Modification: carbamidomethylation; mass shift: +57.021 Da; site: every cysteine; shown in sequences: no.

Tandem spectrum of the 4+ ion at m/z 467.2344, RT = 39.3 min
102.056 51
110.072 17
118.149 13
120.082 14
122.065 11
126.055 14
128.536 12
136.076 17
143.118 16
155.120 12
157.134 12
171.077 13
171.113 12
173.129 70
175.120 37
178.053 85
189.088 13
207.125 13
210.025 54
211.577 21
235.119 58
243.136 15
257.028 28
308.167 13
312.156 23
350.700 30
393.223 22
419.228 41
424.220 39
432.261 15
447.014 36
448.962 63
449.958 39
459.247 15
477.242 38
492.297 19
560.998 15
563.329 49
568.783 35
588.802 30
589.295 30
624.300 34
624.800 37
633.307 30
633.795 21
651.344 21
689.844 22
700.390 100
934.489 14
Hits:
- ESIASLESDPHHAVAFR [0.99]
PTMs: none; Calculated monoisotopic mass: 1864.9068 Da; Mass error: +0.9 ppm; Intensity explained: 50%; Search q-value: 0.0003
Fragment assignments: 102.06 a1, 110.07 imm. H, 120.08 imm. F, 143.12 int AV-CO, 171.11 int AV, 175.12 y1, 189.09 a2, 207.13 int PH-CO, 235.12 int PH, 243.14 int LE, 312.16 b3-H2O, 350.70 y6++, 393.22 y3, 419.23 y7++, 459.25 y8-NH3++, 492.30 y4, 563.33 y5, 568.78 y10++, 624.30 y11-H2O++, 624.80 y11-NH3++, 633.31 y11++, 689.84 y12++, 700.39 y6, 934.49 y8

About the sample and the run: Digestion protease: trypsin. Which instrument and fragmentation? Q Exactive and HCD.